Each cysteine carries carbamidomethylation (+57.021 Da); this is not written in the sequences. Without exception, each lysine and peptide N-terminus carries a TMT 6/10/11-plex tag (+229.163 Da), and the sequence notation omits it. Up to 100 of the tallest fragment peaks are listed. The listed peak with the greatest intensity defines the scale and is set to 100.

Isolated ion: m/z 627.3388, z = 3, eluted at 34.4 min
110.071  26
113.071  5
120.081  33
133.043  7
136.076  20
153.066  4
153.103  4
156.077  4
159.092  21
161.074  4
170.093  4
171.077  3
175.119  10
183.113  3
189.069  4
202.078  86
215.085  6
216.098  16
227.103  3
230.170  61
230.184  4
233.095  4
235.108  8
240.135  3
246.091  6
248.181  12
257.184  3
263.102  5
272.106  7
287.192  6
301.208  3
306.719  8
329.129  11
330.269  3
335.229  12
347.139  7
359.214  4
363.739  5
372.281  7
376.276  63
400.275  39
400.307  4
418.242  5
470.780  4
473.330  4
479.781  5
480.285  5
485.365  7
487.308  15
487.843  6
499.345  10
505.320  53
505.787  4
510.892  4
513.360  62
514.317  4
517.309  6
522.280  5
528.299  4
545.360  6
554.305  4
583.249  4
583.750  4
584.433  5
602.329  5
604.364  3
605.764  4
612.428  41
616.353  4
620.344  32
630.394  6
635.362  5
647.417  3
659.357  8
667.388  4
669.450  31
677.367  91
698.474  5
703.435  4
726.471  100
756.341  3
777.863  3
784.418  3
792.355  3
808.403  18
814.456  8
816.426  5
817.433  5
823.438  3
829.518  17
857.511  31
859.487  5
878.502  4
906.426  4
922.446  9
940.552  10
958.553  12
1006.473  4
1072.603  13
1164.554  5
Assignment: GLIVGGMTNMGDEK 0.99
PTMs: only the fixed ones; Formula: C74[13C]8H140N18[15N]2O25S2; Explained intensity: 62%; Backbone bonds with an ion: 13 of 13; Observed mass: 1878.995 Da; Order not fixed by the main ion series: none
Fragment assignments: {"GM-CO internal": 161.074, "GM internal": 189.069, "MT-H2O internal": 215.085, "TN internal": 216.098, "whole tag": 230.170, "MT internal": 233.095, "NM internal": 246.091, "b1": 287.192, "MTN-H2O internal": 329.129, "MTN internal": 347.139, "a2": 372.281, "y1": 376.276, "b2": 400.275, "a3": 485.365, "y2-H2O": 487.308, "y2": 505.320, "b3": 513.360, "a4": 584.433, "y3-H2O": 602.329, "b4": 612.428, "y3": 620.344, "y4-H2O": 659.357, "b5": 669.450, "y4": 677.367, "a6": 698.474, "b6": 726.471, "y5": 808.403, "a7": 829.518, "b7": 857.511, "y6": 922.446, "b8-H2O": 940.552, "b8": 958.553, "y7-NH3": 1006.473, "b9": 1072.603}

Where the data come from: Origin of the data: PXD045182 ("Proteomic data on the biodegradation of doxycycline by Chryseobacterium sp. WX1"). Source species: Chryseobacterium sp. P567. Recorded for this sample: strain: WX1; material: cells; time: 24 h; medium: doxycycline degradation medium. Peptides were produced with trypsin as the protease. Fragmentation: HCD; instrument: Orbitrap Exploris 480.